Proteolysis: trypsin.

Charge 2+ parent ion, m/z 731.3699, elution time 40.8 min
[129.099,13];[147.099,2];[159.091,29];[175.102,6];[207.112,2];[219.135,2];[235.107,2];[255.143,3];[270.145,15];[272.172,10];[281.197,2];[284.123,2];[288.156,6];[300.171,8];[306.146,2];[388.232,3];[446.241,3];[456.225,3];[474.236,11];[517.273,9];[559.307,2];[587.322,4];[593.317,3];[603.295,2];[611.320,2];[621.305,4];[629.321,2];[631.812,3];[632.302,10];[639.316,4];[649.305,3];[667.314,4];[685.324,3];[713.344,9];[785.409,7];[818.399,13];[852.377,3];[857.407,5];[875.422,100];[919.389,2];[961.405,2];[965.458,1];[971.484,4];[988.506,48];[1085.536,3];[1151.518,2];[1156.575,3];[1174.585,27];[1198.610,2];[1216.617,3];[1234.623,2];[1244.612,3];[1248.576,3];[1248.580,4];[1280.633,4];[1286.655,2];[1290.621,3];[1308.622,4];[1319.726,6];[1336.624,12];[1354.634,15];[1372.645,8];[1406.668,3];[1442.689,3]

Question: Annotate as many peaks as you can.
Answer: y3 388.232 | y4 517.273 | y5 632.302 | y7 818.399 | y8 875.422 | y9 988.506 | y10 1174.585 | b3 288.156 | b4 474.236 | b5 587.322 | y8-H2O 857.407 | y9-NH3 971.484 | y10-H2O 1156.575 | b3-H2O 270.145 | b4-H2O 456.225 | a4 446.241 | internal IW 300.171 | imm(W) 159.091

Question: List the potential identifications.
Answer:
* SSIWLGSVDEVNR (prob. 99%)

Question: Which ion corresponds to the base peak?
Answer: You are looking at y8 at m/z 875.422, which corresponds to the last 8 residues (GSVDEVNR), charge 1+.